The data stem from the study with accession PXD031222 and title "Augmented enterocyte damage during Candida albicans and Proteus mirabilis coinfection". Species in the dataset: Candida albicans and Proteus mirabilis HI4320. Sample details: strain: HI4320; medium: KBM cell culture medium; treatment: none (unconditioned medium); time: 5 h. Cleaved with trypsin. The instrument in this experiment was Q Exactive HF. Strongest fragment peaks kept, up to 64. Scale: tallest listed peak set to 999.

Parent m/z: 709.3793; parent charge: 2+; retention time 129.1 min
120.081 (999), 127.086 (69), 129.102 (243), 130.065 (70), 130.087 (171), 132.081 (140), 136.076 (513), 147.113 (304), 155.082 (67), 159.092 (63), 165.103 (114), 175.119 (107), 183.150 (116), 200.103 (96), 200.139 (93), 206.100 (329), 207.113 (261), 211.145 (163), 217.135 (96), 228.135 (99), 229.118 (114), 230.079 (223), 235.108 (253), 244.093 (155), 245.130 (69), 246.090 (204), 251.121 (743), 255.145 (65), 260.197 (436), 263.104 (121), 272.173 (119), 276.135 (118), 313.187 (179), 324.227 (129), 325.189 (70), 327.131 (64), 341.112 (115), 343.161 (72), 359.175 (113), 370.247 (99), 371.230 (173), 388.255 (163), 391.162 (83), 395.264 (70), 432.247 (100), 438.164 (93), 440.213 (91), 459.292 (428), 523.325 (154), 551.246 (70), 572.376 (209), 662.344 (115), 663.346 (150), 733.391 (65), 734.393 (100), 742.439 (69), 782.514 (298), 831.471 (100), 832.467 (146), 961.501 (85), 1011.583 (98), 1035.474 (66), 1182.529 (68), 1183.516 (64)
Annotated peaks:
120.081	Imm-F
129.102	y_1-H2O
130.087	y_1-NH3
147.113	y_1
251.121	a_2
260.197	y_2
313.187	int. LAQ
324.227	int. PLL
325.189	int. NPL
327.131	int. DNP
370.247	y_3-H2O
371.230	y_3-NH3
388.255	y_3
391.162	int. FQD
395.264	int. PLLA
440.213	int. DNPL
459.292	y_4
523.325	int. PLLAQ
572.376	y_5
782.514	y_7
1011.583	y_9
Peptide: MFQDNPLLAQLK 99%
Modifications: none
Chemical formula: C64H104N16O18S
Mass error: +0.4 ppm
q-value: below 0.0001
Source protein: Exoribonuclease 2 (rnb, B4EW02)
Precursor neutral mass: 1416.744 Da